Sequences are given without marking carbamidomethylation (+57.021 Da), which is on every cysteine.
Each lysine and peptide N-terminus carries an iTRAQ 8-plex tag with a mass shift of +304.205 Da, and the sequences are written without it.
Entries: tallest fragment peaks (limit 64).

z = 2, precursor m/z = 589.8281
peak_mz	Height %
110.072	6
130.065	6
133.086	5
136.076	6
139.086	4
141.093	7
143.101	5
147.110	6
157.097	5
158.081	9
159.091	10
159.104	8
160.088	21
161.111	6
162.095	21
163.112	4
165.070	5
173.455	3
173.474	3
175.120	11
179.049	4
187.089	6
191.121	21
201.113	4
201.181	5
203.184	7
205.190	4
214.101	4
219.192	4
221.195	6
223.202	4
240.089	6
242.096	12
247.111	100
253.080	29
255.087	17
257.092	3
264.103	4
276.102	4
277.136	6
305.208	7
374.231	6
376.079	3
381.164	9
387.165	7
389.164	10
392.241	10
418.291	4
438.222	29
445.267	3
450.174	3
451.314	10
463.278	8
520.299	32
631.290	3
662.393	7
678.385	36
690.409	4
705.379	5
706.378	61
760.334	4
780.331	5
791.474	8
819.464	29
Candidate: SAGWIIPM, probability 98%
Mods: only the fixed ones; Calculated mass: 1177.6472 Da; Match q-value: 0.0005; Precursor neutral mass: 1177.642 Da
Peak labels: y2 (247.111) | b4 (706.378) | a4 (678.385) | b3 (520.299) | b5 (819.464) | immonium W (159.091) | b1 (392.241) | b2 (463.278) | cleaved tag (305.208) | b2-18 (445.267)

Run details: Sample from Sus scrofa domesticus. Conditions of this sample: run type: fraction series; strain: Duroc x Landrace x Large White crossbred; material: longissimus dorsi skeletal muscle; multiplexed diets: control (1.31% lysine), lysine deficiency (0.83% lysine), lysine rescue, pooled reference; fraction: 10. Enzymatic digestion was performed using trypsin. Acquisition: HCD on Orbitrap Fusion.